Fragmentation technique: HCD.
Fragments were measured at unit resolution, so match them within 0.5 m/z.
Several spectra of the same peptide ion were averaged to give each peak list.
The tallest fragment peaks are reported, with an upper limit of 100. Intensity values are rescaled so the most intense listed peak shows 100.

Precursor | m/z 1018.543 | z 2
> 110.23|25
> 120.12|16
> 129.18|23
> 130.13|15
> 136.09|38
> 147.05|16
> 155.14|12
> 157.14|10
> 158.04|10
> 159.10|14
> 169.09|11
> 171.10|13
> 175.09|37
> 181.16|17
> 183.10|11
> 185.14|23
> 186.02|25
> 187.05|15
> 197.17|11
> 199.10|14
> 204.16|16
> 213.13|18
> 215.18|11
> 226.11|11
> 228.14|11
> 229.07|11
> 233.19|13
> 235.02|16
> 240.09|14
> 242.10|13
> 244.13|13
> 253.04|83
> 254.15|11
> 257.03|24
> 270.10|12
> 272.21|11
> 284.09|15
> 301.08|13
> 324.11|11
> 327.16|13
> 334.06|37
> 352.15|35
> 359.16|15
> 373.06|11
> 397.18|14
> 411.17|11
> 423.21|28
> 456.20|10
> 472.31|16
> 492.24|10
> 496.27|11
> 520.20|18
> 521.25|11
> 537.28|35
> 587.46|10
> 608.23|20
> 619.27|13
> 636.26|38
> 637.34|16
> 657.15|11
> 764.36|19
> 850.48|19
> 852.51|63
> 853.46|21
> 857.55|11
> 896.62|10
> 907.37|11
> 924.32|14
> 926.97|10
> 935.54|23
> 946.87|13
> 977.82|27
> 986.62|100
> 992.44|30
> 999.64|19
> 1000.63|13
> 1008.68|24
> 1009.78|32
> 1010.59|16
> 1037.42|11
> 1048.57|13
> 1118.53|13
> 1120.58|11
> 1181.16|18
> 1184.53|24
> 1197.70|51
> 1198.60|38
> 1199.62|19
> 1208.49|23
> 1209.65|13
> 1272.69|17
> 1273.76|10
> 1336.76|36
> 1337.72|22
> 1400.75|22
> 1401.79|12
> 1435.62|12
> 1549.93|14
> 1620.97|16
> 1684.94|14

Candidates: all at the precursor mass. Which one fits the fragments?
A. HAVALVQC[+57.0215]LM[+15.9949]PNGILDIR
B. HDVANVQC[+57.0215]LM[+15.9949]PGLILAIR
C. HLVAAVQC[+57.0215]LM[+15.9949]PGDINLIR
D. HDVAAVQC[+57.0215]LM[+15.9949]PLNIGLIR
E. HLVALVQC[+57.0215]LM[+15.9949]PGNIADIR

Candidate B.

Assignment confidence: 99%
Assigned peaks: 157.14 (y1-18); 158.04 (y1-17); 175.09 (y1); 235.02 (b2-18); 253.04 (b2); 270.10 (y2-18); 324.11 (a3); 334.06 (b3-18); 352.15 (b3); 359.16 (y3); 423.21 (b4); 472.31 (y4); 520.20 (b5-17); 537.28 (b5); 608.23 (a6); 619.27 (b6-17); 636.26 (b6); 637.34 (b6+i); 764.36 (b7); 852.51 (y8); 853.46 (y8+i); 907.37 (b8-17); 924.32 (b8); 999.64 (y9); 1000.63 (y9+i); 1009.78 (precursor-18^2); 1037.42 (b9); 1184.53 (b10); 1272.69 (y11); 1273.76 (y11+i); 1400.75 (y12); 1401.79 (y12+i); 1684.94 (y15)